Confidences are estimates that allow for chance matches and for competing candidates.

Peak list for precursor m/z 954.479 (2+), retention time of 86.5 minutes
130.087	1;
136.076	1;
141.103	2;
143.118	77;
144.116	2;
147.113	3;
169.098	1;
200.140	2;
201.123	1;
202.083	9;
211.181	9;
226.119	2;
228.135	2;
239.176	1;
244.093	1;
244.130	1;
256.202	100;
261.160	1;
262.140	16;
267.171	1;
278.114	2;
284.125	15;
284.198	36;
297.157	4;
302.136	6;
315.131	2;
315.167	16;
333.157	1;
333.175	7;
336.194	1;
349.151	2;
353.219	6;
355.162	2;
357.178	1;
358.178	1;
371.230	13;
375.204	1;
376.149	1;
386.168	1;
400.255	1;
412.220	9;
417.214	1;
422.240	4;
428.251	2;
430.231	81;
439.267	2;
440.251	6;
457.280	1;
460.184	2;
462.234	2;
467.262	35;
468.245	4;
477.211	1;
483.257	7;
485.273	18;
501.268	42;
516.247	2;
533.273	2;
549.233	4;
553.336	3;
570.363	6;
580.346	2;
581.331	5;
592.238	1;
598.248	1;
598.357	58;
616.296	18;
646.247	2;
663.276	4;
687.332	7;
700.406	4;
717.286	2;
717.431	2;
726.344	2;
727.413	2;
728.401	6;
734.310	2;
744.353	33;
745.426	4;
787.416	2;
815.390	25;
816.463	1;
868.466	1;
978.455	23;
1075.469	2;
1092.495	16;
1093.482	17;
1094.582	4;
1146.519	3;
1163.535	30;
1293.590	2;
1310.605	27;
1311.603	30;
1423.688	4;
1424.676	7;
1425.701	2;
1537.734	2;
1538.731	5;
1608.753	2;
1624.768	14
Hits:
  [Carbamidomethyl]-LLSNLFANYAGADAPADK, 0.65
  another sequence or form, 0.35
Neutral mass: 1906.943 Da
Fragment ions:
y1-NH3+ 130.087
imm. Y 136.076
internal AP-CO 141.103
a1+ 143.118
y1+ 147.113
internal AP 169.098
internal NL-CO 200.140
internal LS 201.123
internal SN 202.083
internal NL 228.135
internal GAD 244.093
y2-H2O+ 244.130
a2+ 256.202
internal LF 261.160
y2+ 262.140
internal NY 278.114
internal DAP 284.125
b2+ 284.198
internal AGAD 315.131
y3-H2O+ 315.167
internal FAN 333.157
y3+ 333.175
internal ANY 349.151
b3-H2O+ 353.219
internal ADAP 355.162
b3+ 371.230
internal NLF 375.204
y4-H2O+ 412.220
internal LSNL 428.251
y4+ 430.231
a4+ 457.280
internal SNLF 462.234
b4-H2O+ 467.262
b4-NH3+ 468.245
y5-H2O+ 483.257
b4+ 485.273
y5+ 501.268
a5+ 570.363
b5-H2O+ 580.346
b5-NH3+ 581.331
b5+ 598.357
y6+ 616.296
y7+ 687.332
a6+ 717.431
y8-H2O+ 726.344
b6-H2O+ 727.413
b6-NH3+ 728.401
y8+ 744.353
b6+ 745.426
y9+ 815.390
b7+ 816.463
y10+ 978.455
y11-NH3+ 1075.469
y11+ 1092.495
y12-NH3+ 1146.519
y12+ 1163.535
y13+ 1310.605
y13+ M+1 1311.603
y14+ 1423.688
y15+ 1537.734
y16+ 1624.768

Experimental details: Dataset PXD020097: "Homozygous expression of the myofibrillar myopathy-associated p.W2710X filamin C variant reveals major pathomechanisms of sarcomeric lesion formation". The sample was prepared from Mus musculus. Proteins were proteolysed with trypsin. Analysis was carried out on Q Exactive.